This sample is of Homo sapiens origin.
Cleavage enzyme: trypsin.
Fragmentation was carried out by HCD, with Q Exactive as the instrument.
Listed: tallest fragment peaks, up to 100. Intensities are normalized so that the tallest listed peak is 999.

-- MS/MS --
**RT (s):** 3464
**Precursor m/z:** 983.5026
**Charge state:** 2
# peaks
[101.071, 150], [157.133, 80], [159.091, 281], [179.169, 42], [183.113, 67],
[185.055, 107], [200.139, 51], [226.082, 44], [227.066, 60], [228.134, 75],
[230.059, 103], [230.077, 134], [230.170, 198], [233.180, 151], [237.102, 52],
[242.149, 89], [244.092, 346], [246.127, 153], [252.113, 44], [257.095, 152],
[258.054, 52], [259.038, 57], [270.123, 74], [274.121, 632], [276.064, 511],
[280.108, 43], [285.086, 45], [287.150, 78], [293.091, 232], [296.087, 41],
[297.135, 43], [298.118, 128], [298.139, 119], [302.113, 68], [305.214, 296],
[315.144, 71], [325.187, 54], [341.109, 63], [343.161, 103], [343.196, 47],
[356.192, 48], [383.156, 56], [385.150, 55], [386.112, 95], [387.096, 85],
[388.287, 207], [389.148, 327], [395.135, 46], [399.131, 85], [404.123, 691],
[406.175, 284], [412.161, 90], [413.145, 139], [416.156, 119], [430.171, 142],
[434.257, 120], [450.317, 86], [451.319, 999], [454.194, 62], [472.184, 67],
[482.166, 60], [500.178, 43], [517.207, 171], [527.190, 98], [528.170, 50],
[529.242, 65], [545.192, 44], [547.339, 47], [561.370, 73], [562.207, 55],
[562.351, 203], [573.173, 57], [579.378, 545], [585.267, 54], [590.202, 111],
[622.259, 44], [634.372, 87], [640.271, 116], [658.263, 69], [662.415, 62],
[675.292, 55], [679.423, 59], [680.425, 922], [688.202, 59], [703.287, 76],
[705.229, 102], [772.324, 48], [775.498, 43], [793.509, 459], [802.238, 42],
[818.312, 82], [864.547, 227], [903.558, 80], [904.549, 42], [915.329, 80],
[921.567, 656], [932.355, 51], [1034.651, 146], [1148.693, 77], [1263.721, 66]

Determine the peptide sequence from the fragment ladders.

With a charge of 2+, the precursor at m/z 983.5026 amounts to 1964.991 Da as a neutral molecule.

y ladder (C-terminus first), start = water + proton (19.018):
y1 451.319: +432.301 = K(+304.21)
y2 579.378: +128.059 = Q
y3 680.425: +101.047 = T
y4 793.509: +113.084 = L/I
y5 864.547: +71.038 = A
y6 921.567: +57.020 = G
y7 1034.651: +113.084 = L/I
y8 1148.693: +114.042 = N
y9 1263.721: +115.028 = D
Spacing between the final y ion and MH+: 702.28 = a gap that this step does not resolve

b-ion ladder, read starting at the N-terminus, from a single proton (1.007):
b2 274.121: +273.114 = a mass that would fit C(+57.02) + L/I, or S + W
b3 389.148: +115.027 = D
b4 517.207: +128.059 = Q
b5 703.287: +186.080 = W
b6 818.312: +115.025 = D
b7 932.355: +114.043 = N

That gives <gap 273.114>DQWDNLGALTQK(tmtpro); these steps do not settle the rest. L = Leu or Ile.

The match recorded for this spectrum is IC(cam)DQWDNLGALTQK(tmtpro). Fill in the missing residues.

IC(cam) weighs 273.115, for the gap of 273.114.
The whole peptide comes to 1964.995 Da, against 1964.991 measured.

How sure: near certain, 99%
Explained peaks:
101.071,immonium Q
159.091,immonium W
200.139,internal NL-CO
228.134,internal NL
230.077,internal DN
242.149,internal LGA
244.092,internal DQ
246.127,a2
274.121,b2
276.064,internal C(cam)D
287.150,internal QW-CO
302.113,internal WD
305.214,tag ion
315.144,internal QW
325.187,internal LTQ-H2O
343.161,internal DNL
343.196,internal LTQ
356.192,internal NLGA
389.148,b3
404.123,internal C(cam)DQ
416.156,internal WDN
430.171,internal DQW
451.319,y1
500.178,b4-NH3
517.207,b4
529.242,internal WDNL
561.370,y2-H2O
562.351,y2-NH3
579.378,y2
590.202,internal C(cam)DQW
662.415,y3-H2O
675.292,a5
680.425,y3
703.287,b5
775.498,y4-H2O
793.509,y4
818.312,b6
864.547,y5
903.558,y6-H2O
904.549,y6-NH3
915.329,b7-NH3
921.567,y6
932.355,b7
1034.651,y7
1148.693,y8
1263.721,y9